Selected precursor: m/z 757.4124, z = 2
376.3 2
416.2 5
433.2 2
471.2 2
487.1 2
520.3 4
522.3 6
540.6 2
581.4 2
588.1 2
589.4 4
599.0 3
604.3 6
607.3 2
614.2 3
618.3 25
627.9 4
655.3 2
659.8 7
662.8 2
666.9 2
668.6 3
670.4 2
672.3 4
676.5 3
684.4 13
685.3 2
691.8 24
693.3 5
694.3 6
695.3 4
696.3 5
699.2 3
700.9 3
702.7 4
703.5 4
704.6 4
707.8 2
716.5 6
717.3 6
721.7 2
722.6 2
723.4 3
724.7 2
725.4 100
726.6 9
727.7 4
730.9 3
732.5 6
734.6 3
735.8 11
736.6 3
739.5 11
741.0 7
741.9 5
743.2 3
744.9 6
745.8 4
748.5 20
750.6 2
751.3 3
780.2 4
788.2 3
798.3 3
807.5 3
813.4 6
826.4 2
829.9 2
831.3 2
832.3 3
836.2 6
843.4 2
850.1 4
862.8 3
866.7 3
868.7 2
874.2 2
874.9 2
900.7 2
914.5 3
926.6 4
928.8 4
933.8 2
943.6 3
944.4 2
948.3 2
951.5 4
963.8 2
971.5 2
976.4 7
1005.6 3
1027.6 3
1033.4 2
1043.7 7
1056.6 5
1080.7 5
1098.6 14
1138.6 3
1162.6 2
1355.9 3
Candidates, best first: {"(+229.16)-EILVNQTAHM(+15.99)L": "99%"}
Formula: C63[13C]4H113N16[15N]O20S; Theoretical neutral mass: 1512.8173 Da; Precursor mass error: -4.7 ppm; Cleavages seen: 6 of 10; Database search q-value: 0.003; Observed mass: 1512.810 Da
Peak labels: [(416.2, "y3"), (618.3, "b9²⁺"), (684.4, "b4"), (685.3, "b4 M+1"), (691.8, "b10²⁺"), (748.5, "p-H2O²⁺"), (813.4, "y7-NH3"), (926.6, "b6"), (1027.6, "b7"), (1080.7, "b8-H2O"), (1098.6, "b8")]

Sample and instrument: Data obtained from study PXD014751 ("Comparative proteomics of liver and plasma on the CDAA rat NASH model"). Species sampled: Rattus norvegicus. The sample: strain: Han Wistar (RjHan:WI); time: 12 weeks on diet; diet: CDAA and CSAA animals mixed in one TMT plex. The proteins underwent trypsin digestion. The fragmentation method was CID, and the measurements were made on Orbitrap Fusion Lumos. Low-resolution MS/MS; allow 0.5 m/z on fragment masses.